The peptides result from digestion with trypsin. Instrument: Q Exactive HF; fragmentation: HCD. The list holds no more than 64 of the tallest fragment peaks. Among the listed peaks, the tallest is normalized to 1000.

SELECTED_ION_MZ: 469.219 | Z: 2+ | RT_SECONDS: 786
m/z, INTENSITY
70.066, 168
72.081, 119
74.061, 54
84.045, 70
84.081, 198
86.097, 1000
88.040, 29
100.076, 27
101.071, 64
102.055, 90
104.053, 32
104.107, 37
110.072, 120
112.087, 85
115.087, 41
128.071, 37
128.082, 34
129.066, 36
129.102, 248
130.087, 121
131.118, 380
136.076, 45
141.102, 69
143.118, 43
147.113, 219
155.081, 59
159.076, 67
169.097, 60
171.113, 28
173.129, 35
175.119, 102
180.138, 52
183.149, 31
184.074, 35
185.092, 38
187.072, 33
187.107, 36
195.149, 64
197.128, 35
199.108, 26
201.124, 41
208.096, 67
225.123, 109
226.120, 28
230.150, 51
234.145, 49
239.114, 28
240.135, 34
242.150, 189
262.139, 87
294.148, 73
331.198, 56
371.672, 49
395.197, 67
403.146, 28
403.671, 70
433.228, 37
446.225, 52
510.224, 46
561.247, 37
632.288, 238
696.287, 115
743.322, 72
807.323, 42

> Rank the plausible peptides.
LQADDTM(ox)K
Probability: 99%

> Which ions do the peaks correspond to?
86.10 [immonium L/I] | 129.10 [y1-H2O+] | 632.29 [y6-CH4SO+] | 147.11 [y1+] | 84.08 [immonium K-NH3] | 242.15 [b2+] | 130.09 [y1-NH3+] | 696.29 [y6+] | 225.12 [b2-NH3+] | 294.15 [y2+] | 84.05 [immonium Q-NH3] | 403.67 [y7-H2O++] | 395.20 [y3+] | 101.07 [immonium Q] | 331.20 [y3-CH4SO+] | 74.06 [immonium T] | 446.23 [y4-CH4SO+] | 230.15 [y2-CH4SO+] | 510.22 [y4+] | 807.32 [y7-NH3+] | 104.05 [immonium M] | 88.04 [immonium D] | 403.15 [internal ADDT]

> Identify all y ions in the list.
y1, y2, y3, y4 and y6.

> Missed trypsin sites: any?
Missed sites: 0.

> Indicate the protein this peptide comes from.
Hepatocyte growth factor-regulated tyrosine kinase substrate (hgrs-1, Q17796, Caenorhabditis elegans), residues 396 to 403.